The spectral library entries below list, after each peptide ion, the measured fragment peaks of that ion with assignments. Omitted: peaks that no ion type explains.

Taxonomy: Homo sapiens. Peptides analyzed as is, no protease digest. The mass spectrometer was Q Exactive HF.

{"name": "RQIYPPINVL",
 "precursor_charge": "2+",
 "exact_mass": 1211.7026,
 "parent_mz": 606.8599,
 "productMz": [86.097, 87.056, 132.102, 136.076, 186.124, 214.119, 231.170, 422.239, 533.319, 561.315, 652.402, 658.368, 840.506, 868.503, 982.546],
 "height": [39, 14, 6, 18, 20, 17, 12, 28, 17, 100, 21, 7, 22, 47, 98],
 "ann": ["immonium L/I", "immonium N", "y1", "immonium Y", "NV-CO internal", "NV internal", "y2", "PPIN internal", "a4", "b4", "y6", "b5", "a7", "b7", "b8"]}
How sure: 99%